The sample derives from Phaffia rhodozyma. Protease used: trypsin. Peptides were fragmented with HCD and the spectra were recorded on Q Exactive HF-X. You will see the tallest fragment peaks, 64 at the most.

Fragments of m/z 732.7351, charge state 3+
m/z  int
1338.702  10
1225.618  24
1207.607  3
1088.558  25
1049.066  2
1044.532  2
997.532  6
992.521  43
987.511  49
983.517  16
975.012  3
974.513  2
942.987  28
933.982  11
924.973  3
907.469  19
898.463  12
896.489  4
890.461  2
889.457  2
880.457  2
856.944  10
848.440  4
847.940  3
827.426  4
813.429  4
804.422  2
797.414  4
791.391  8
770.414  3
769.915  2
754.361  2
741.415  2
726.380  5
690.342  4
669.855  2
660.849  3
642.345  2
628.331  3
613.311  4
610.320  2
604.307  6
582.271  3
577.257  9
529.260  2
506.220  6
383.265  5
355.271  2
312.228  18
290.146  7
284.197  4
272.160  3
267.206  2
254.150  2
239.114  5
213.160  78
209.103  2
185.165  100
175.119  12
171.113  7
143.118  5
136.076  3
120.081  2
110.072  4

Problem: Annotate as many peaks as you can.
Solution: 175.12 [y1+]; 290.15 [y2+]; 506.22 [y4+]; 577.26 [y5+]; 690.34 [y6+]; 791.39 [y7+]; 890.46 [y8+]; 987.51 [y9+]; 1088.56 [y10+]; 1225.62 [y11+]; 613.31 [y11++]; 1338.70 [y12+]; 669.86 [y12++]; 769.92 [y14++]; 813.43 [y15++]; 856.94 [y16++]; 907.47 [y17++]; 942.99 [y18++]; 992.52 [y19++]; 1049.07 [y20++]; 213.16 [b2+]; 312.23 [b3+]; 383.27 [b4+]; 1207.61 [y11-H2O+]; 604.31 [y11-H2O++]; 660.85 [y12-H2O++]; 804.42 [y15-H2O++]; 847.94 [y16-H2O++]; 898.46 [y17-H2O++]; 933.98 [y18-H2O++]; 983.52 [y19-H2O++]; 185.17 [a2+]; 355.27 [a4+]; 143.12 [internal VA-CO]; 171.11 [internal VA]; 239.11 [internal HT]; 254.15 [internal VAT-H2O]; 272.16 [internal VAT]; 284.20 [internal IVA]; 110.07 [imm H]; 770.41 [y14++ isotope]; 848.44 [y16-H2O++ isotope]

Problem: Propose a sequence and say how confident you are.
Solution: VIVATSSSLLHTPVTLASEDR
Assignment confidence: 99%

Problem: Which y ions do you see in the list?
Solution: y1, y2, y4, y5, y6, y7, y8, y9, y10, y11, y12, y14, y15, y16, y17, y18, y19 and y20.

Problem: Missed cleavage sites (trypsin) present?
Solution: None present.

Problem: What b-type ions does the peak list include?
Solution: b2, b3 and b4.